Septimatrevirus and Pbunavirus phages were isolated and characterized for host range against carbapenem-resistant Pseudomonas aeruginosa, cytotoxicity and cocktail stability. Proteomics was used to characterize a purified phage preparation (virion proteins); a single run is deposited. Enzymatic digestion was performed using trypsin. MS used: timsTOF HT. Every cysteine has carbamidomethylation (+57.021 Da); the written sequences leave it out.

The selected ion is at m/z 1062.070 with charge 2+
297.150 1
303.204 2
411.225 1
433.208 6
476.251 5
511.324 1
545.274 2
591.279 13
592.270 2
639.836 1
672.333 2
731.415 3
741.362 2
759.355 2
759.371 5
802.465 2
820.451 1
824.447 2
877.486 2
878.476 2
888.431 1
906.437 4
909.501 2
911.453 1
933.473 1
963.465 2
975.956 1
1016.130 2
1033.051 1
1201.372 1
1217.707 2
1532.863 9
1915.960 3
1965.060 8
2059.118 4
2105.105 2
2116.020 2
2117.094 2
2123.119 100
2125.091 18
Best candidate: SAFGLDPAFGGLLGSAIVM(+15.99)GVK (very likely)
PTMs: oxidation on M19 | Intensity explained: 74% | Backbone bonds with an ion: 9 of 21 | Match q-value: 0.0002 | Residues whose order the peaks leave open: S1-A2, G4-L5, P7-A8, G11-L13, G14-M19, G20-K22
Matched peaks: y3 303.204, y9 877.486, y13 1217.707, y16 1532.863, y17(2+) 824.447, y19(2+) 909.501, y20 1965.060, b5 476.251, b6 591.279, b8 759.371, b9 906.437, b10 963.465, y4-NH3 433.208, y8-H2O 802.465, b8-H2O 741.362, b9-H2O 888.431, p 2123.119